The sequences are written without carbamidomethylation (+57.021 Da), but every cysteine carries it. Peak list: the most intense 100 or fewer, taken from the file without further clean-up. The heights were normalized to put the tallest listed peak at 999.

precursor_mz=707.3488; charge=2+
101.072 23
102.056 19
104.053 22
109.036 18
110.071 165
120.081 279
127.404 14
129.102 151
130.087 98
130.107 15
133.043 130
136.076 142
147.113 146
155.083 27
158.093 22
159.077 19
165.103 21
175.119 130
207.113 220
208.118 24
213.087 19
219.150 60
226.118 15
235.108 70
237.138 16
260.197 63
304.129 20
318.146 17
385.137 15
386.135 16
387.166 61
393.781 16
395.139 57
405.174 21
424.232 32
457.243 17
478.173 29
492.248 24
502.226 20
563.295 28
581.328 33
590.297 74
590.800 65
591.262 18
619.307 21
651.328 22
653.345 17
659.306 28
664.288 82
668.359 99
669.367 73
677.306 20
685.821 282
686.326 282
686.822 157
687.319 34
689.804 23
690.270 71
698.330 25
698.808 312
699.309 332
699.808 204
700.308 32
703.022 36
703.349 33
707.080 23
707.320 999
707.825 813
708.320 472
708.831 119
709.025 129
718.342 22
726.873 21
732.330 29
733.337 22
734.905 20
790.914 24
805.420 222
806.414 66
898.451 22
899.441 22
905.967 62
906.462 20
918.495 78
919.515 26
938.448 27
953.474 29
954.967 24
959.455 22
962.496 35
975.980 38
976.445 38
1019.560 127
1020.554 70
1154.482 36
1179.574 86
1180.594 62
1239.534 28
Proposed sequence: SFCTIHSTGYLK (prob. 0.99)
Modifications: only the fixed ones
Mass error: +5.1 ppm
Bond coverage: 8 of 11
From protein: Basic helix-loop-helix ARNT-like protein 1 (BMAL1, O00327)
Position in protein: 278-289
Taxon: Homo sapiens
Measured neutral mass: 1412.683 Da
Order not shown by the fragments: S1-F2, T8-Y10
Annotated peaks:
mz,ion
147.113,y1
260.197,y2
581.328,y5
668.359,y6
805.420,y7
918.495,y8
1019.560,y9
1179.574,y10
590.297,y10 2+
235.108,b2
395.139,b3
1154.482,b10
129.102,y1-H2O
130.087,y1-NH3
651.328,y6-NH3
478.173,b4-H2O
591.262,b5-H2O
207.113,a2
698.330,precursor-H2O 2+
110.071,immonium H
120.081,immonium F
133.043,immonium C(cam)
136.076,immonium Y
130.107,y1-H2O iso1
208.118,a2 iso1
590.800,y10 2+ iso1
669.367,y6 iso1

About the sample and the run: The analysed material came from Homo sapiens. Sample details: strain: U2OS; treatment: hydroxyurea; time: 2 h; extract: His10-SUMO-2 conjugate purification (denaturing). Digestion: trypsin. The fragments were produced by HCD.